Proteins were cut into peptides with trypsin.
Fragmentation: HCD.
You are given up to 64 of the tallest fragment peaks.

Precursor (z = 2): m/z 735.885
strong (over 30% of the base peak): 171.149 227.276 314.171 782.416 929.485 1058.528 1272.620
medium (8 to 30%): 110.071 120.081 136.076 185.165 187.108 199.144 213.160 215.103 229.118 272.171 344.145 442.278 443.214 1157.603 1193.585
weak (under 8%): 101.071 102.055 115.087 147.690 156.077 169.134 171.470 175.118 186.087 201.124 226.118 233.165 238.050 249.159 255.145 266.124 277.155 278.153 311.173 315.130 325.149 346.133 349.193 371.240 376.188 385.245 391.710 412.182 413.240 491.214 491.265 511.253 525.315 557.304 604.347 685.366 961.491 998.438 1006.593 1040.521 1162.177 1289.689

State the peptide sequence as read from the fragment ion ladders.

The precursor at m/z 735.885 with charge 2+ has a neutral mass of 1469.755 Da.

y series read C-terminus first; origin at water plus a proton (19.018):
y1 175.118: +156.100 = R
y2 272.171: +97.053 = P
y3 371.240: +99.069 = V
y4 442.278: +71.038 = A
y5 557.304: +115.026 = D
y6 685.366: +128.062 = Q
y7 782.416: +97.050 = P
y8 929.485: +147.069 = F
y9 1058.528: +129.043 = E
y10 1157.603: +99.075 = V
y11 1272.620: +115.017 = D
MH+ - last y ion: 198.14 = a gap consistent with V + V

b series, N-terminal residue first, counted from a proton (1.007):
b2 199.144: +198.137 = a gap consistent with V + V
b3 314.171: +115.027 = D
b4 413.240: +99.069 = V

Sequence with mass gaps: (198.137 Da)DVEFPQDAVPR.

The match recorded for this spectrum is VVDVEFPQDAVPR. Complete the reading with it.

The gap of 198.137 is VV, calculated 198.137.
Total: 1469.751 Da calculated, 1469.755 Da from the precursor.

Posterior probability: 0.99
Labelled peaks: imm Q (101.07); imm E (102.06); imm F (120.08); a2 (171.15); y1 (175.12); internal VD-CO (187.11); b2 (199.14); internal VE-CO (201.12); internal VD (215.10); internal PQ (226.12); internal VE (229.12); y2-NH3 (255.15); y2 (272.17); b3 (314.17); internal QDA (315.13); internal DVE (344.15); y3 (371.24); internal VEF (376.19); a4 (385.25); y7^2+ (391.71); internal PQDA (412.18); b4 (413.24); y4 (442.28); internal VDVE (443.21); internal DVEF (491.21); internal PQDAV (511.25); y5 (557.30); y6 (685.37); y7 (782.42); y8 (929.49); y9-H2O (1040.52); y9 (1058.53); y10 (1157.60); y11 (1272.62)